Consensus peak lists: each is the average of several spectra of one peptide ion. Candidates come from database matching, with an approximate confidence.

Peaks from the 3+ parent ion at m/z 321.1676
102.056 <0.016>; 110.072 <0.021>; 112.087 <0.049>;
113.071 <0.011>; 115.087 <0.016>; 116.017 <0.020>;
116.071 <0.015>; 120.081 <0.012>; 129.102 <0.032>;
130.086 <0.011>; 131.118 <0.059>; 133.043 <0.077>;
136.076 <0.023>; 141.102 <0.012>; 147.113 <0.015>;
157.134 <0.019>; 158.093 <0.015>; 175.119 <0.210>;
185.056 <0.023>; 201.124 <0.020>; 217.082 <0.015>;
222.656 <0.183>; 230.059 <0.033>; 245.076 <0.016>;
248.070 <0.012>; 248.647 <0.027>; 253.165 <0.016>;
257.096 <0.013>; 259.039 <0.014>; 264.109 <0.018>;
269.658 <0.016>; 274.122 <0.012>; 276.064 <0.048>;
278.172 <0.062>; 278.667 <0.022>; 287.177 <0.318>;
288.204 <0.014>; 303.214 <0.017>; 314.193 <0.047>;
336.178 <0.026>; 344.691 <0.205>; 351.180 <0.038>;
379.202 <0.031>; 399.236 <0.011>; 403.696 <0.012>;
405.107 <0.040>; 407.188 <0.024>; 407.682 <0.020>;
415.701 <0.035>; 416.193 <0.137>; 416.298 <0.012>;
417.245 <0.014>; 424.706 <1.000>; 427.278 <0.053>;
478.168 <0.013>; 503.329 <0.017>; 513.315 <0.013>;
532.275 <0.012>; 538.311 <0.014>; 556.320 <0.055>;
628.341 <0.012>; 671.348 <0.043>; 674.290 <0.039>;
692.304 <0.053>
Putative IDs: {"LC[Carbamidomethyl]DELRR": "very strong"}
Molecular formula: C38H68N14O13S
Explained intensity: 77%
Bond coverage: 5 of 6
Residues the ladder does not order: L5-R6
Fragment annotation:
102.056 <0.016> = E immonium; 110.072 <0.021> = ?; 112.087 <0.049> = R-NH3 immonium;
113.071 <0.011> = ?; 115.087 <0.016> = ?; 116.017 <0.020> = ?;
116.071 <0.015> = ?; 120.081 <0.012> = ?; 129.102 <0.032> = ?;
130.086 <0.011> = ?; 131.118 <0.059> = ?; 133.043 <0.077> = C(cam) immonium;
136.076 <0.023> = ?; 141.102 <0.012> = ?; 147.113 <0.015> = ?;
157.134 <0.019> = ?; 158.093 <0.015> = y1-NH3; 175.119 <0.210> = y1;
185.056 <0.023> = ?; 201.124 <0.020> = ?; 217.082 <0.015> = DE-CO internal;
222.656 <0.183> = y3²⁺; 230.059 <0.033> = ?; 245.076 <0.016> = DE internal;
248.070 <0.012> = C[Carbamidomethyl]D-CO internal; 248.647 <0.027> = ?; 253.165 <0.016> = ?;
257.096 <0.013> = ?; 259.039 <0.014> = ?; 264.109 <0.018> = ?;
269.658 <0.016> = ?; 274.122 <0.012> = b2; 276.064 <0.048> = C[Carbamidomethyl]D internal;
278.172 <0.062> = y4-H2O²⁺; 278.667 <0.022> = y4-NH3²⁺; 287.177 <0.318> = y4²⁺;
288.204 <0.014> = ?; 303.214 <0.017> = ?; 314.193 <0.047> = y2-NH3;
336.178 <0.026> = y5-NH3²⁺; 344.691 <0.205> = y5²⁺; 351.180 <0.038> = ?;
379.202 <0.031> = ?; 399.236 <0.011> = ELR internal; 403.696 <0.012> = ?;
405.107 <0.040> = C[Carbamidomethyl]DE internal; 407.188 <0.024> = ?; 407.682 <0.020> = ?;
415.701 <0.035> = y6-H2O²⁺; 416.193 <0.137> = y6-NH3²⁺; 416.298 <0.012> = ?;
417.245 <0.014> = ?; 424.706 <1.000> = y6²⁺; 427.278 <0.053> = y3-NH3;
478.168 <0.013> = ?; 503.329 <0.017> = ?; 513.315 <0.013> = ?;
532.275 <0.012> = ?; 538.311 <0.014> = ?; 556.320 <0.055> = y4-NH3;
628.341 <0.012> = ?; 671.348 <0.043> = y5-NH3; 674.290 <0.039> = ?;
692.304 <0.053> = ?

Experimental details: The sample was sourced from Escherichia coli. Fragmentation mode: HCD.